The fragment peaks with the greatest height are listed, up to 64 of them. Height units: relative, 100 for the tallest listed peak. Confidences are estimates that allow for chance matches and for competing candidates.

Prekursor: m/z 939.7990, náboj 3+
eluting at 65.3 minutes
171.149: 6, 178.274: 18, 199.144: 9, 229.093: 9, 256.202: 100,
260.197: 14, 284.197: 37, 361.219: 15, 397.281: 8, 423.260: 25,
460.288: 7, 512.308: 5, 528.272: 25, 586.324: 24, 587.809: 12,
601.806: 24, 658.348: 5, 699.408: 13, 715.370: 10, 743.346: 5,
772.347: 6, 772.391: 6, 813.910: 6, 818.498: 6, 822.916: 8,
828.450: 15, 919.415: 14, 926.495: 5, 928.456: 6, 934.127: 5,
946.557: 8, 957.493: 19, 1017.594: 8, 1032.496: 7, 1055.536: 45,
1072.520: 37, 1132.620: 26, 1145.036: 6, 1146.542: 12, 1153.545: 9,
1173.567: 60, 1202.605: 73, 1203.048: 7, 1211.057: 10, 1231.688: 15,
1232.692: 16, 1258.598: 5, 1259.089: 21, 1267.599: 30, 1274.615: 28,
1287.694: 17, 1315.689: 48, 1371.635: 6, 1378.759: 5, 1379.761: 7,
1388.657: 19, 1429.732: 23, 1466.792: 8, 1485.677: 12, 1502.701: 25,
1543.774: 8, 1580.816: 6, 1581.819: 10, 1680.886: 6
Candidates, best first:
1) K[+42.0106]ILDEREEFINNTTDEELYYIK | 85%
2) [+42.0106]-KILDEREEFINNTTDEELYYIK | 5%
Modified residues: acetylation on K1; Elemental formula: C126H193N29O44; Precursor error: -0.2 ppm; Cleavages seen: 17 of 21; From protein: DNA replication licensing factor MCM4 (MCM4, P30665); Residues: 207-228; Measured neutral mass: 2816.375 Da; Order taken from the database: K1-I2, E5-E7, I21-K22
Ions assigned (best match):
- y2, 260.197
- y3, 423.260
- y4, 586.324
- y5, 699.408
- y6, 828.450
- y7, 957.493
- y8, 1072.520
- y9, 1173.567
- y10, 1274.615
- y11, 1388.657
- y12, 1502.701
- y18²⁺, 1153.545
- y19²⁺, 1211.057
- y20²⁺, 1267.599
- b2, 284.197
- b3, 397.281
- b3²⁺, 199.144
- b4, 512.308
- b7, 926.495
- b8, 1055.536
- b8²⁺, 528.272
- b9, 1202.605
- b9²⁺, 601.806
- b10, 1315.689
- b10²⁺, 658.348
- b11, 1429.732
- b11²⁺, 715.370
- b12, 1543.774
- b12²⁺, 772.391
- b13²⁺, 822.916
- y11-NH3, 1371.635
- y12-NH3, 1485.677
- y12-NH3²⁺, 743.346
- y18-NH3²⁺, 1145.036
- y20-H2O²⁺, 1258.598
- y20-NH3²⁺, 1259.089
- b13-H2O²⁺, 813.910
- a2, 256.202
- a10, 1287.694
- parent-NH3³⁺, 934.127
- internal NN, 229.093

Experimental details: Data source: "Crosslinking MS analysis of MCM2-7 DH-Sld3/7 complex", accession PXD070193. Sample from Saccharomyces cerevisiae. Sample details: run type: fraction series; material: purified MCM2-7 double hexamer-Sld3/Sld7 protein complex; treatment: BS3 crosslinking; dose: 5 mM BS3; extract: tryptic peptides, size exclusion enriched crosslinked peptides; fraction: SEC fraction 8. The digesting enzyme was trypsin. Spectra were acquired on Orbitrap Fusion Lumos.